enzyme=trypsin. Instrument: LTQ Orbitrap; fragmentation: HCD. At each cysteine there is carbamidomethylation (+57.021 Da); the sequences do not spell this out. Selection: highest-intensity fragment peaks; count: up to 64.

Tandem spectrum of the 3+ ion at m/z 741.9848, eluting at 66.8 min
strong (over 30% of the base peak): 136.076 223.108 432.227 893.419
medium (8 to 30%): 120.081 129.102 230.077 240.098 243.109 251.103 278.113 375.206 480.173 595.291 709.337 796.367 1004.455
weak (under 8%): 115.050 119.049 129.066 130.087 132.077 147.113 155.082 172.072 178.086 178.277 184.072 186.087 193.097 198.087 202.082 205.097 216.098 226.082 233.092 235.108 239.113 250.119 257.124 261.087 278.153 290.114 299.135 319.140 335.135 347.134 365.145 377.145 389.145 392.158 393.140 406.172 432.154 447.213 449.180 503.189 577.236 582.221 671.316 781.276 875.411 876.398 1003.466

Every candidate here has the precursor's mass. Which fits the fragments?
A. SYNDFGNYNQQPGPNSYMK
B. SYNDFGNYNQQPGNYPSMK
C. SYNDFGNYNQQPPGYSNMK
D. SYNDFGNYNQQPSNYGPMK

The answer is D.

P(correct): 0.99
Fragment ions: 120.081 = imm. F, 129.102 = y1-H2O, 130.087 = y1-NH3, 136.076 = imm. Y, 147.113 = y1, 155.082 = int. GP, 172.072 = int. GN, 184.072 = int. SN-H2O, 202.082 = int. SN, 205.097 = int. FG, 223.108 = a2, 230.077 = int. ND, 233.092 = b2-H2O, 243.109 = int. NQ, 250.119 = int. YN-CO, 251.103 = b2, 257.124 = int. QQ, 278.113 = int. YN, 278.153 = y2, 299.135 = int. PSN, 319.140 = int. FGN, 335.135 = int. GNY, 347.134 = b3-H2O, 365.145 = b3, 375.206 = y3, 377.145 = int. NDF, 392.158 = int. NYN, 393.140 = int. YND, 406.172 = int. YNQ, 432.227 = y4, 447.213 = y8++, 449.180 = int. GNYN, 480.173 = b4, 595.291 = y5, 709.337 = y6, 781.276 = b7-NH3, 796.367 = y7, 875.411 = y8-H2O, 876.398 = y8-NH3, 893.419 = y8, 1003.466 = y9-H2O, 1004.455 = y9-NH3